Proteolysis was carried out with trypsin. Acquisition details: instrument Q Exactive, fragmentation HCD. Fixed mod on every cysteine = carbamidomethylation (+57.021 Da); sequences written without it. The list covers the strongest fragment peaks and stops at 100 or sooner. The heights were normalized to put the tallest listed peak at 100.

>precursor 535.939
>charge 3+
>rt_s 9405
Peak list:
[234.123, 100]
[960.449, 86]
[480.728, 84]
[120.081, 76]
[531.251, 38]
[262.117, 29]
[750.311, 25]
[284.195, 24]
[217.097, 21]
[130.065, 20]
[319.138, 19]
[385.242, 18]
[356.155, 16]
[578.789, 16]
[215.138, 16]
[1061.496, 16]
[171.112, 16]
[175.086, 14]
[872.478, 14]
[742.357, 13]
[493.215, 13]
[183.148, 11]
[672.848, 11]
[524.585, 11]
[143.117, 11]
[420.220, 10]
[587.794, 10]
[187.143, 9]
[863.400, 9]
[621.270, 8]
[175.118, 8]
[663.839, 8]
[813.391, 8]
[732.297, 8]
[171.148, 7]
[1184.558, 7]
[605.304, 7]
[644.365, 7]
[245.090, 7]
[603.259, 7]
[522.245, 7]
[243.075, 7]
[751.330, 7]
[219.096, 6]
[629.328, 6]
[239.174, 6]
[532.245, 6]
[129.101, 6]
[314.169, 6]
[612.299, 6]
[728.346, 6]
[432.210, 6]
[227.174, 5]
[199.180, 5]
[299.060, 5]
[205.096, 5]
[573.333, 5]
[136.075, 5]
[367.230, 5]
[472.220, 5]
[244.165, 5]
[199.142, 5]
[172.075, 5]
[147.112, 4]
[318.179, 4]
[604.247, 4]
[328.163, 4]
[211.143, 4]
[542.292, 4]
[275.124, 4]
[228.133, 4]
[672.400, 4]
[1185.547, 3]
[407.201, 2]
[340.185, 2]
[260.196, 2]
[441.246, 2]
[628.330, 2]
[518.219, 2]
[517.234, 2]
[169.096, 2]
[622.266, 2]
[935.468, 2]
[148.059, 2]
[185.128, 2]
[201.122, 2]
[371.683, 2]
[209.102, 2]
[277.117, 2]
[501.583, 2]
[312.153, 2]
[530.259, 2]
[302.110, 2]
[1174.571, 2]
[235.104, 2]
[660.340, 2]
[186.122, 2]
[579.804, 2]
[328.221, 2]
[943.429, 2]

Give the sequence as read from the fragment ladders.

Precursor neutral mass is 1604.795 Da (m/z 535.939, charge state 3+).

y series, read from the C-terminus, starting from water plus a proton (19.018):
y1 148.059: +129.041 = E
y2 219.096: +71.037 = A
y3 356.155: +137.059 = H
y4 493.215: +137.060 = H
y5 621.270: +128.055 = Q
y6 750.311: +129.041 = E
y7 863.400: +113.089 = L/I
y8 960.449: +97.049 = P
y9 1061.496: +101.047 = T
y10 1174.571: +113.075 = L/I
MH+ - last y ion: 431.23 = a gap that this step does not resolve

The b-ion series, read from the N-terminus, with a start of 1.007 (one proton):
b2 262.117: +261.110 = a gap that could be F + N
b3 319.138: +57.021 = G

Given the precursor mass, the b ion at 319.138 and the y ion at 1174.571 break bonds that are 113.10 apart: L/I

Sequence with mass gaps: <261.110>GLLTPLEQHHAE. Each L may be isoleucine.

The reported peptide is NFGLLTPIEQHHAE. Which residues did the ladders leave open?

261.110: NF, 261.111 by calculation
The peptide's calculated mass is 1604.795 Da.

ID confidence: 99%
Ions assigned:
* 148.059 = y1 +E
* 219.096 = y2 +A
* 356.155 = y3 +H
* 493.215 = y4 +H
* 621.270 = y5 +Q
* 750.311 = y6 +E
* 863.400 = y7 +I
* 960.449 = y8 +P
* 480.728 = y8++
* 1061.496 = y9 +T
* 531.251 = y9++
* 1174.571 = y10 +L
* 587.794 = y10++
* 672.848 = y12++ +GL
* 262.117 = b2 +NF
* 319.138 = b3 +G
* 603.259 = y5-H2O
* 604.247 = y5-NH3
* 732.297 = y6-H2O
* 943.429 = y8-NH3
* 522.245 = y9-H2O++
* 578.789 = y10-H2O++
* 663.839 = y12-H2O++
* 245.090 = b2-NH3
* 302.110 = b3-NH3
* 629.328 = b6-NH3
* 234.123 = a2
* 530.259 = precursor-NH3+++
* 143.117 = int GL-CO
* 171.112 = int GL
* 183.148 = int PI-CO
* 187.143 = int LT-CO
* 199.180 = int LL-CO
* 205.096 = int FG
* 209.102 = int HA
* 211.143 = int PI
* 215.138 = int LT
* 227.174 = int LL
* 275.124 = int HH
* 284.195 = int GLL
* 318.179 = int FGL
* 328.221 = int LLT
* 340.185 = int PIE
* 385.242 = int GLLT
* 605.304 = int PIEQH
* 742.357 = int PIEQHH
* 120.081 = immonium F